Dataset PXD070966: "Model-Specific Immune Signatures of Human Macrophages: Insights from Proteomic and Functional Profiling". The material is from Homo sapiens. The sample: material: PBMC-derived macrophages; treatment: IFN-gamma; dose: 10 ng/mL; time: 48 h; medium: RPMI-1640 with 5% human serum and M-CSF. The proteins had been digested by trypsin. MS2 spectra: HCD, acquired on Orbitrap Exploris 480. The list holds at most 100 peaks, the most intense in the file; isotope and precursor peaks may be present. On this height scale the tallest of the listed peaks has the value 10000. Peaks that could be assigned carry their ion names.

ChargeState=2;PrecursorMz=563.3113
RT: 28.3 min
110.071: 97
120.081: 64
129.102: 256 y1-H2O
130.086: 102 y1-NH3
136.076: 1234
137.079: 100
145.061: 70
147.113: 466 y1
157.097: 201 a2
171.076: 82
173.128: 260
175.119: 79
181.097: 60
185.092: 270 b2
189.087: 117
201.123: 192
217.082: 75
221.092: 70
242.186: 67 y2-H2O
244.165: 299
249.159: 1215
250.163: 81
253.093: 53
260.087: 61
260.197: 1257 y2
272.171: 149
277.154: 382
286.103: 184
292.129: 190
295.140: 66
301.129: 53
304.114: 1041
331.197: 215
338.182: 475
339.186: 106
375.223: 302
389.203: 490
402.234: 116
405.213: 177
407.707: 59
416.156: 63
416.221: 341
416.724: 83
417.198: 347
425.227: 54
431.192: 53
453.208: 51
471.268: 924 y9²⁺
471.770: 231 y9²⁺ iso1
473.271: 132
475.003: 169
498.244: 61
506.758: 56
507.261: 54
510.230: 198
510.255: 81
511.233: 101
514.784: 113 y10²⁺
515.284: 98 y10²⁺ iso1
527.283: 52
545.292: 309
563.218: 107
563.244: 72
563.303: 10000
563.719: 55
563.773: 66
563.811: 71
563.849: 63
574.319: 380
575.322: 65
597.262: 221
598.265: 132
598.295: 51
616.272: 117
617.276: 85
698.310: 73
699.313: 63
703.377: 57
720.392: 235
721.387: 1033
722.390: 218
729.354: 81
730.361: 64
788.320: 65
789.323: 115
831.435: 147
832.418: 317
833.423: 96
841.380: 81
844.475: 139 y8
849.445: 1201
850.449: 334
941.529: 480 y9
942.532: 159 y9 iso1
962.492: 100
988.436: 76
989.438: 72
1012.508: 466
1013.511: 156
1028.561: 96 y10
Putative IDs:
- PSPGEGEVLLK [99%]
Mods: none | Chemical formula: C50H84N12O17 | Monoisotopic mass: 1124.6077 Da | Share of listed intensity explained: 15% | Bonds covered: 5 of 10 | Species: Homo sapiens | Observed mass: 1124.608 Da